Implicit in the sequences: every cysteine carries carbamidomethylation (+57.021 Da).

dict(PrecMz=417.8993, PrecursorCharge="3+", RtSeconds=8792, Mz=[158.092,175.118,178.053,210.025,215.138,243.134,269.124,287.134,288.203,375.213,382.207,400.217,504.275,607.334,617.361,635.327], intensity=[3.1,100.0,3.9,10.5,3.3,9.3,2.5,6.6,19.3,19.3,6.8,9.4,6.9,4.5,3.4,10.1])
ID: RAFPYLTDLR, 99%
Modifications: none
Theoretical neutral mass: 1250.6772 Da
Backbone bonds with an ion: 5 of 9
From protein: 5-aminopentanamidase (davA, Q88QV2)
Position in protein: 247-256
Observed mass: 1250.676 Da
Stretches of unproven order: R1-F3, P4-Y5, T7-D8
Fragment ions:
| m/z | ion |
|---|---|
| 175.118 | y1 |
| 288.203 | y2 |
| 504.275 | y4 |
| 617.361 | y5 |
| 375.213 | b3 |
| 635.327 | b5 |
| 158.092 | y1-NH3 |
| 607.334 | a5 |
| 215.138 | int(LT) |

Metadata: The sample under study is from Pseudomonas putida KT2440. Sample conditions: strain: PaW85 (KT2440 isogenic); material: whole cells; genotype: truA deletion; medium: M9 glucose + casamino acids; time: mid-log phase. Proteolysis was carried out with trypsin. These spectra were measured on LTQ Orbitrap XL.